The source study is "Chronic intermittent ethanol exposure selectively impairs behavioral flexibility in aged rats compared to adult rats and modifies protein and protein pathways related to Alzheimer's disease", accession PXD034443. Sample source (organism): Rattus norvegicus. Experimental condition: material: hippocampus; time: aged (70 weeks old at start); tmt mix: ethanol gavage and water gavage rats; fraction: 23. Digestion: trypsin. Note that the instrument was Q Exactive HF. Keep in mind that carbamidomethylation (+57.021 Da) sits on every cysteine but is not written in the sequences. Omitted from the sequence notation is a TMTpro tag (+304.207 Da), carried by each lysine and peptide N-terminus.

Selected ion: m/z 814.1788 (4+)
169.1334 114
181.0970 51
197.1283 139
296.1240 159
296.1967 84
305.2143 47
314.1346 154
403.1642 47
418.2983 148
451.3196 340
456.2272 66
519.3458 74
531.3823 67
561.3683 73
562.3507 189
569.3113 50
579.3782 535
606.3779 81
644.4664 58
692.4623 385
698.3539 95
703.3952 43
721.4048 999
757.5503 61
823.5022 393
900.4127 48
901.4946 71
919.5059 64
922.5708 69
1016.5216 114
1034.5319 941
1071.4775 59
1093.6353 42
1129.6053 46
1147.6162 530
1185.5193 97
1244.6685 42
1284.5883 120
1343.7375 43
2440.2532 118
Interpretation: LTSDPTDIPVVCLESDNGNVMIQK
Certainty: near certain, 99%
Modifications: only the fixed ones; Mass error: -0.2 ppm; Bond coverage: 15 of 23; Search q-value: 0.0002; Measured neutral mass: 3252.686 Da
Peaks accounted for: [(169.1334, "int(PV-CO)"), (197.1283, "int(PV)"), (296.1240, "int(DPT-H2O)"), (296.1967, "int(PVV)"), (305.2143, "tag ion"), (314.1346, "int(DPT)"), (403.1642, "int(CLE)"), (418.2983, "b1"), (451.3196, "y1"), (456.2272, "int(PVVC)"), (519.3458, "b2"), (561.3683, "y2-H2O"), (562.3507, "y2-NH3"), (569.3113, "int(PVVCL)"), (579.3782, "y2"), (606.3779, "b3"), (692.4623, "y3"), (698.3539, "int(PVVCLE)"), (703.3952, "b4-H2O"), (721.4048, "b4"), (823.5022, "y4"), (901.4946, "b6-H2O"), (919.5059, "b6"), (922.5708, "y5"), (1016.5216, "b7-H2O"), (1034.5319, "b7"), (1093.6353, "y7"), (1129.6053, "b8-H2O"), (1147.6162, "b8"), (1244.6685, "b9"), (1343.7375, "b10")]